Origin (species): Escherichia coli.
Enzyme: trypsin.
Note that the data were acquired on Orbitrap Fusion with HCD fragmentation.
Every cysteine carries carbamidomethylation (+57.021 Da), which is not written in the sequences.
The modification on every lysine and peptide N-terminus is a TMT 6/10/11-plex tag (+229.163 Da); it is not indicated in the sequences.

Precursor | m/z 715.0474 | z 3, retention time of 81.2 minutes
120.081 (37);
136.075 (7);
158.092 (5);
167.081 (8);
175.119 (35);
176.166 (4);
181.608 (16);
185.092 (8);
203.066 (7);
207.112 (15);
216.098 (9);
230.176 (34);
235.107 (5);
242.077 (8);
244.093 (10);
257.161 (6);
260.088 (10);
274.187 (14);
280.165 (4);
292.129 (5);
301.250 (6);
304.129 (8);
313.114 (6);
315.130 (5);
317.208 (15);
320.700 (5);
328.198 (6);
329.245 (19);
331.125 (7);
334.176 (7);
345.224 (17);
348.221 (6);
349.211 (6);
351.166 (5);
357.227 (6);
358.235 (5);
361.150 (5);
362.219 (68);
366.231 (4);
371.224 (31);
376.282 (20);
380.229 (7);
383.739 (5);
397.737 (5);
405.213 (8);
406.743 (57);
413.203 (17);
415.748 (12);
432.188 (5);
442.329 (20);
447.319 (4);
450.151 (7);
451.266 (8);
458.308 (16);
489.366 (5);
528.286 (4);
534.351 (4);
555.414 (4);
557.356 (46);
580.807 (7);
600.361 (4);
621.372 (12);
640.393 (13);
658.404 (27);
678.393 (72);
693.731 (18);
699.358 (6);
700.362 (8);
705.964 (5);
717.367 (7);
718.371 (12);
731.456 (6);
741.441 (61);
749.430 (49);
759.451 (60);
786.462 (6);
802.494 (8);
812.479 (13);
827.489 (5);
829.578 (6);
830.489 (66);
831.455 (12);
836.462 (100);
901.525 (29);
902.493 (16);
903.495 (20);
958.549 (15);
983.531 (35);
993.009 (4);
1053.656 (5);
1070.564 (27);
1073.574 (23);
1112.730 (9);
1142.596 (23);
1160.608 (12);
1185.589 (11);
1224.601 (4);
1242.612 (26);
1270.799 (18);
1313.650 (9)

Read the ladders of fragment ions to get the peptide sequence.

The precursor ion at m/z 715.0474 carries charge 3+, so its neutral mass is 2142.120 Da.

The y ions, taken from the C-terminus, build up from water plus a proton (19.018):
y1 175.119: +156.101 = R
y2 274.187: +99.068 = V
y3 345.224: +71.037 = A
y4 458.308: +113.084 = L/I
y5 621.372: +163.064 = Y
y6 678.393: +57.021 = G
y7 749.430: +71.037 = A
y8 836.462: +87.032 = S
y9 983.531: +147.069 = F
y10 1070.564: +87.033 = S
y11 1185.589: +115.025 = D
y12 1242.612: +57.023 = G
y13 1313.650: +71.038 = A
Final y -> MH+: 829.48 = residues not identified by this step

b ions, from the N-terminus, starting at a proton (1.007):
b? 557.356: +556.349 = residues not identified by this step
b? 658.404: +101.048 = T
b? 759.451: +101.047 = T
b? 830.489: +71.038 = A
b? 901.525: +71.036 = A
b? 958.549: +57.024 = G
b? 1073.574: +115.025 = D
b? 1160.608: +87.034 = S

These singly charged ions give only part of the sequence: (556.349 Da)TTAAGDSFSAGYLAVR. L = Leu or Ile.

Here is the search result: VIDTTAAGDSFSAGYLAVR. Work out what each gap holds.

[+229.1629]-VID accounts for the 556.349 gap (calc. 556.342).
The peptide's calculated mass is 2142.116 Da.

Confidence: confident, 99%
Peaks accounted for: 120.081 Imm-F; 136.075 Imm-Y; 158.092 y1-17; 175.119 y1; 203.066 int DS; 207.112 int SF-28; 216.098 int SAG; 235.107 int SF; 242.077 int GDS-18; 244.093 int AGD; 257.161 y2-17; 260.088 int GDS; 274.187 y2; 292.129 int AGY; 315.130 int AAGD; 328.198 y3-17; 331.125 int AGDS; 334.176 int GYL; 345.224 y3; 405.213 int AGYL; 458.308 y4; 557.356 b3; 621.372 y5; 640.393 b4-18; 658.404 b4; 678.393 y6; 741.441 b5-18; 749.430 y7; 759.451 b5; 812.479 b6-18; 830.489 b6; 836.462 y8; 901.525 b7; 958.549 b8; 983.531 y9; 1070.564 y10; 1073.574 b9; 1142.596 b10-18; 1160.608 b10; 1185.589 y11; 1224.601 y12-18; 1242.612 y12; 1313.650 y13